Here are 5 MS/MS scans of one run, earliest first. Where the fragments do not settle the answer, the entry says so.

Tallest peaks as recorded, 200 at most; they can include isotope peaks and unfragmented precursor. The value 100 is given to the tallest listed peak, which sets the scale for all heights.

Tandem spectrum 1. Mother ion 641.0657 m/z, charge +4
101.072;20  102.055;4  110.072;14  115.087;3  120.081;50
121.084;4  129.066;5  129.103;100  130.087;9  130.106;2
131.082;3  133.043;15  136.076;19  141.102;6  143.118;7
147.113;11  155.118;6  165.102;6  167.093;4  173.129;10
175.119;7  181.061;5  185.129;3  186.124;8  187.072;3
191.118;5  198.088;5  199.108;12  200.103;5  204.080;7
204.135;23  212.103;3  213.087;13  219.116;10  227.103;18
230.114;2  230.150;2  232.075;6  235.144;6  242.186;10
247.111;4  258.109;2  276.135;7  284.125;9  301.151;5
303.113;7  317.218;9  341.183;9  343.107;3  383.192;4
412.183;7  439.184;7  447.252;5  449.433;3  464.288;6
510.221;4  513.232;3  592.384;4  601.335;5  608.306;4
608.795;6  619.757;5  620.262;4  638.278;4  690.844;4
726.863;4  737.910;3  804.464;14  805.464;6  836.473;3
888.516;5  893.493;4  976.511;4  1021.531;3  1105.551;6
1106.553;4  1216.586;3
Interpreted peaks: 101.07 = Imm-Q, 102.06 = Imm-E, 120.08 = Imm-F, 121.08 = Imm-F M+1, 129.10 = y1-H2O, 130.09 = y1-NH3, 130.11 = y1-H2O M+1, 133.04 = Imm-C(cam), 147.11 = y1, 186.12 = y2-H2O, 204.14 = y2, 242.19 = b2, 284.13 = int PDA, 303.11 = int C[Carbamidomethyl]AA, 317.22 = y3, 341.18 = int PDK, 412.18 = int PDAQ, 439.18 = int PEPD, 464.29 = y4, 510.22 = int PEPDA, 513.23 = int D[Carbamidomethyl]PDK, 592.38 = y5, 601.34 = int PDKFL, 608.31 = y10-H2O++, 608.80 = y10-NH3++, 638.28 = int PEPDAQ, 690.84 = y11++, 804.46 = y7, 805.46 = y7 M+1, 976.51 = y8, 1105.55 = y9, 1106.55 = y9 M+1, 1216.59 = y10-NH3
What it could be:
  LKPEPDAQC[Carbamidomethyl]AAFQED[Carbamidomethyl]PDKFLGK | long shot, 35%

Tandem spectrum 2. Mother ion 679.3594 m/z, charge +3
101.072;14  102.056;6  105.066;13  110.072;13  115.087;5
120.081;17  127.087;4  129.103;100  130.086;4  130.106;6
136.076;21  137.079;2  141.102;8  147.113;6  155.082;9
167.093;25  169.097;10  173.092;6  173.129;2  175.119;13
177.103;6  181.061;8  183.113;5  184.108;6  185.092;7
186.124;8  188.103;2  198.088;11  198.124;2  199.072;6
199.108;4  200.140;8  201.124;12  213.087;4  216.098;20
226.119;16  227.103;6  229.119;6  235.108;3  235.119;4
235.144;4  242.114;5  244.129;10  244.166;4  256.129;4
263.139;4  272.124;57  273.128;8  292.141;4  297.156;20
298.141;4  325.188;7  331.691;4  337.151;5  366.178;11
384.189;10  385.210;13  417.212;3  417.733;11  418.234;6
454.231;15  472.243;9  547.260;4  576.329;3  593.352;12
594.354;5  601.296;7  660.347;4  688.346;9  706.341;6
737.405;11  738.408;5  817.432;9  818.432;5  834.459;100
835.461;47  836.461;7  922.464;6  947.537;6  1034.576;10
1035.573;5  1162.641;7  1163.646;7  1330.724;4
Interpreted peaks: 101.07 = Imm-Q, 110.07 = Imm-H, 120.08 = Imm-F, 127.09 = int PG-CO, 129.10 = a1, 130.11 = a1 M+1, 141.10 = int PA-CO, 155.08 = int PG, 169.10 = int PA, 173.13 = int LS-CO, 175.12 = y1, 183.11 = int LS-H2O, 185.09 = int SP, 188.10 = int QS-CO, 198.09 = int QS-H2O, 201.12 = int LS, 216.10 = int QS, 229.12 = int DL, 235.11 = int SF, 242.11 = int PGS, 244.13 = a2, 256.13 = int SPA, 272.12 = b2, 273.13 = b2 M+1, 297.16 = int PAQ, 331.69 = y6-H2O++, 384.19 = int SPAQ, 385.21 = b3, 417.73 = y8++, 418.23 = y8++ M+1, 454.23 = b4-H2O, 472.24 = b4, 547.26 = int PGSPAH, 576.33 = y5-NH3, 593.35 = y5, 594.35 = y5 M+1, 601.30 = b5-H2O, 706.34 = b6, 737.41 = y7, 738.41 = y7 M+1, 817.43 = y8-NH3, 818.43 = y8-NH3 M+1, 834.46 = y8, 835.46 = y8 M+1, 836.46 = y8 M+2, 922.46 = b18-H2O++, 947.54 = y9, 1034.58 = y10, 1035.57 = y10 M+1, 1162.64 = y11, 1163.65 = y11 M+1, 1330.72 = y13
What it could be:
  [Carbamidomethyl]-VDLSFSPAQSLPGSPAHLR | likely, 70%

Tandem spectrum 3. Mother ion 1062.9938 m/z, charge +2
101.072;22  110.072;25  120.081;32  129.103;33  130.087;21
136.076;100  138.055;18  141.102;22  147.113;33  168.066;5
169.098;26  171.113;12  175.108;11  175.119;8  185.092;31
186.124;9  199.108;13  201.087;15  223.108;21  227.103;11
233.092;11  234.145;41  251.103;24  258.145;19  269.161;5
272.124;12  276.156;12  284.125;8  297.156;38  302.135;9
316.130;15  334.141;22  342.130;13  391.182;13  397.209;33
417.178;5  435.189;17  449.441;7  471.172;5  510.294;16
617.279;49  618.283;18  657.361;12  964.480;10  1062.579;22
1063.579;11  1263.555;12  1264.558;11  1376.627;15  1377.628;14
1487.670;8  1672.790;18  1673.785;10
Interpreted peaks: 101.07 = Imm-Q, 120.08 = Imm-F, 129.10 = y1-H2O, 130.09 = y1-NH3, 136.08 = Imm-Y, 141.10 = int PA-CO, 147.11 = y1, 169.10 = int PA, 171.11 = int TP-CO, 199.11 = int TP, 223.11 = a2, 233.09 = b2-H2O, 234.15 = y2, 251.10 = b2, 297.16 = int PAQ, 334.14 = b3-H2O, 397.21 = y3, 435.19 = b4-H2O, 510.29 = y4, 657.36 = y5, 964.48 = y8, 1263.56 = y11, 1264.56 = y11 M+1, 1376.63 = y12, 1377.63 = y12 M+1, 1487.67 = y13-NH3, 1672.79 = y15, 1673.79 = y15 M+1
What it could be:
  YSTTPAQLD[Dehydrated]SDGSYFLYSK | toss-up, 40%
  YSTTPAQLDSD[Dehydrated]GSYFLYSK | long shot, 35%
  YSTTPAQLDS[Dehydrated]DGSYFLYSK | long shot, 15%
Positional isomers that this scan does not fully resolve.

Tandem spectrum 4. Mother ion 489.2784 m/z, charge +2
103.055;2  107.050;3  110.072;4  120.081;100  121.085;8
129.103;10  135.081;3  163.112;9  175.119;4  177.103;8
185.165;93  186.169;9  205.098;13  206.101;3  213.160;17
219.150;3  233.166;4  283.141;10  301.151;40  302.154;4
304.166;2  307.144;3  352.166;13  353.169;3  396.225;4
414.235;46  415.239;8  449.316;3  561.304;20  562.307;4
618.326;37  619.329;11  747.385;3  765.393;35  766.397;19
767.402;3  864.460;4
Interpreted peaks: 120.08 = Imm-F, 121.09 = Imm-F M+1, 129.10 = y1-H2O, 177.10 = int FG-CO, 185.17 = a2, 186.17 = a2 M+1, 205.10 = int FG, 206.10 = int FG M+1, 213.16 = b2, 283.14 = y3-H2O, 301.15 = y3, 302.15 = y3 M+1, 304.17 = int VFG, 352.17 = int FGF, 353.17 = int FGF M+1, 396.23 = y4-H2O, 414.24 = y4, 415.24 = y4 M+1, 561.30 = y5, 562.31 = y5 M+1, 618.33 = y6, 619.33 = y6 M+1, 765.39 = y7, 766.40 = y7 M+1, 767.40 = y7 M+2, 864.46 = y8
What it could be:
  LVFGFLN[Ammonia-loss]GK | likely, 75%

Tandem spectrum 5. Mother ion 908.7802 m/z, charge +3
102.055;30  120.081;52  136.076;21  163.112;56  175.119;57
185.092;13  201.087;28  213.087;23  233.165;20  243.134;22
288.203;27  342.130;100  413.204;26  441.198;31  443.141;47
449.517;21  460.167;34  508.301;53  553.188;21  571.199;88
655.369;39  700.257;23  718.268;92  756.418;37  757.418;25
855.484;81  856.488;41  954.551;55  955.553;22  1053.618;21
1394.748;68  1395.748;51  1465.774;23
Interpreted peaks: 102.06 = Imm-E, 120.08 = Imm-F, 175.12 = y1, 185.09 = a2, 201.09 = int AE, 213.09 = b2, 243.13 = int LE, 342.13 = int PED, 441.20 = int PEDV, 443.14 = b4, 508.30 = y4, 553.19 = b5-H2O, 571.20 = b5, 655.37 = y5, 700.26 = b6-H2O, 718.27 = b6, 756.42 = y6, 757.42 = y6 M+1, 855.48 = y7, 856.49 = y7 M+1, 954.55 = y8, 955.55 = y8 M+1, 1053.62 = y9, 1394.75 = y12, 1395.75 = y12 M+1, 1465.77 = y13
What it could be:
  [Delta:H(2)C(2)]-EGDDQFLEVAEAPEDVVVTFPVHR | very likely, 90%
Calculated monoisotopic mass: 2723.3079 Da | Mass error: +4.0 ppm | Intensity explained: 85% | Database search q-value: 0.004 | Protein match: Alpha-1-B glycoprotein (A1BG, F6VJR6) | Location: 156-179

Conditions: This one is from Equus caballus. Conditions of this sample: material: synovial fluid; extract: native (no depletion). Digestion protease: trypsin. These spectra were measured on Q Exactive.